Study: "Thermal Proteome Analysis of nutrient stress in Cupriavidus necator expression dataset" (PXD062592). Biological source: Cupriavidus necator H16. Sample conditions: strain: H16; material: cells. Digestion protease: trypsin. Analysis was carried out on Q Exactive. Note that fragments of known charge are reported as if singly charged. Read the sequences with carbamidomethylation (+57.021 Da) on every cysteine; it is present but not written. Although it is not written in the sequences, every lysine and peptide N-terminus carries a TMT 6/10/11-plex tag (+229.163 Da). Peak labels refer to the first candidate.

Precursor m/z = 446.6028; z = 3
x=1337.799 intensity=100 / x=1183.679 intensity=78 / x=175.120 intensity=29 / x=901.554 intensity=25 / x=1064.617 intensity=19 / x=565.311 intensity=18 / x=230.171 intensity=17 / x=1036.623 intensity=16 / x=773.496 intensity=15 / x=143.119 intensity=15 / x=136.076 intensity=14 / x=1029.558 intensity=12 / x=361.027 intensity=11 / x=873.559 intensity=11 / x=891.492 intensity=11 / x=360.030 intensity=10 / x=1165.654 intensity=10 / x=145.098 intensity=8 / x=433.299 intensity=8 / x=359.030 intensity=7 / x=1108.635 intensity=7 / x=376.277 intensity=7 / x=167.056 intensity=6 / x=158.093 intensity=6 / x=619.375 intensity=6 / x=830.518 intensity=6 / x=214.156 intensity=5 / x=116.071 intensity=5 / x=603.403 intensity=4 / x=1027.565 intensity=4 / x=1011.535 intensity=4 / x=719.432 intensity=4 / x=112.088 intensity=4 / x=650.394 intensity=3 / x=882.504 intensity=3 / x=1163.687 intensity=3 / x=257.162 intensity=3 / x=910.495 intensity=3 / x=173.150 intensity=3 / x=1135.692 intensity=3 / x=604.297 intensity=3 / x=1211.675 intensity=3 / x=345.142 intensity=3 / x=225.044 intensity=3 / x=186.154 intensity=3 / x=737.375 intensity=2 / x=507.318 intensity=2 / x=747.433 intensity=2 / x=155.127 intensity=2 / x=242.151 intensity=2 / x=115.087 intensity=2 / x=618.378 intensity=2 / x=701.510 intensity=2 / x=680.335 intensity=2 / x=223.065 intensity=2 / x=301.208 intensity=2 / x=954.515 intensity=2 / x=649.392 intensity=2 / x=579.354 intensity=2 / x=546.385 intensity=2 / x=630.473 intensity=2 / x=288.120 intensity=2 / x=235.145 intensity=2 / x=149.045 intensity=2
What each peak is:
* 175.120 = y1 +R
* 565.311 = y5
* 680.335 = y6 +D
* 301.208 = b1 +A
* 773.496 = b3 +KD
* 830.518 = b4 +G
* 901.554 = b5 +A
* 1064.617 = b6 +Y
* 1163.687 = b7 +V
* 158.093 = y1-NH3
* 257.162 = y2-NH3
* 630.473 = a2
* 873.559 = a5
* 1036.623 = a6
* 1135.692 = a7
* 1337.799 = prec
* 112.088 = imm R-NH3
* 136.076 = imm Y
* 230.171 = whole tag
Best hit: AKDGAYVR
ID confidence: near certain
PTMs: only the fixed ones; Molecular formula: C54[13C]8H102N14[15N]2O16; Precursor error: -0.2 ppm; Share of listed intensity explained: 51%; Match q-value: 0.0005; Protein's organism: Cupriavidus necator; Order taken from the database: none